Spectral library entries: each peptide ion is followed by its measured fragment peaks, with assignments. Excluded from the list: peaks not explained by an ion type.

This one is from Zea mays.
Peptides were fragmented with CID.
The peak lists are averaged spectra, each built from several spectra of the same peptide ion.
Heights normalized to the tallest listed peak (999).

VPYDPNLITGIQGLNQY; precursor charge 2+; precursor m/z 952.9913
912.469 | 999 "b8"
722.336 | 784 "y6"
424.176 | 593 "y3"
799.387 | 561 "b7"
1183.620 | 480 "b11"
993.486 | 467 "y9"
944.470 | 421 "prec-NH3++"
594.279 | 405 "y5"
407.149 | 352 "y3-NH3"
705.312 | 351 "y6-NH3"
1013.517 | 345 "b9"
577.253 | 273 "y5-NH3"
892.440 | 253 "y8"
1311.677 | 251 "b12"
475.210 | 247 "b4"
310.133 | 231 "y2"
1070.539 | 200 "b10"
943.973 | 181 "prec-H2O++"
976.461 | 180 "y9-NH3"
292.124 | 179 "y2-H2O"
243.104 | 163 "int NQ"
1481.780 | 156 "b14"
686.304 | 144 "b6"
700.319 | 140 "int PYDPNL"
293.108 | 135 "y2-NH3"
875.414 | 127 "y8-NH3"
1106.571 | 108 "y10"
1368.697 | 105 "b13"
537.258 | 102 "y4"
895.447 | 102 "b8-NH3"
771.391 | 95 "a7"
835.418 | 87 "y7"
884.476 | 80 "a8"
520.231 | 71 "y4-NH3"
1089.542 | 67 "y10-NH3"
438.262 | 61 "int PNLI"
Reliability: almost certain